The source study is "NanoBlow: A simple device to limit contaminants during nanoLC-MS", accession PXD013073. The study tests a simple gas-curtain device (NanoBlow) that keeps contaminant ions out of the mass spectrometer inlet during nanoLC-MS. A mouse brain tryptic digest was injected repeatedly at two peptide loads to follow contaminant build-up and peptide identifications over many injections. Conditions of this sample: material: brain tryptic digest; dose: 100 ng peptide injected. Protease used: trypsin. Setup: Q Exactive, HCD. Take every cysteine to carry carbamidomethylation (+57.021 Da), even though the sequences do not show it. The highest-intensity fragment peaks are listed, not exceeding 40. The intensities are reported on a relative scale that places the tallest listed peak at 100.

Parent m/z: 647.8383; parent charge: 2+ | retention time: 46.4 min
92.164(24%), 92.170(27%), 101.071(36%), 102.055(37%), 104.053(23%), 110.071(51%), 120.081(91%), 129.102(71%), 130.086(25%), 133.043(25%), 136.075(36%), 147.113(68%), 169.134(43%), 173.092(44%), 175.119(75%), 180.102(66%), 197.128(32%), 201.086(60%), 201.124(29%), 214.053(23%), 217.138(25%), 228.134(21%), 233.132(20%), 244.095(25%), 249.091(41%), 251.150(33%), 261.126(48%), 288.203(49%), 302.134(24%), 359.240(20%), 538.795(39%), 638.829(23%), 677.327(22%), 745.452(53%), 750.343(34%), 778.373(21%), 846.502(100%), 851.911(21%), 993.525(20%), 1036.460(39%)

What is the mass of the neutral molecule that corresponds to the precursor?
(m/z − 1.00728) × 2 = 1293.662 Da.

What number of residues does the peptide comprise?
The peptide has 12 residues.

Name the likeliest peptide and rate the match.
AETM[Oxidation]TVSSLAIR, probability 0.99

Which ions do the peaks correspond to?
y8 846.502; y1 175.119; b2 201.086; y7 745.452; y2 288.203; a2 173.092; y10-18(2+) 538.795; Imm-E 102.055; b3 302.134; precursor-18(2+) 638.829; Imm-M 104.053; y3 359.240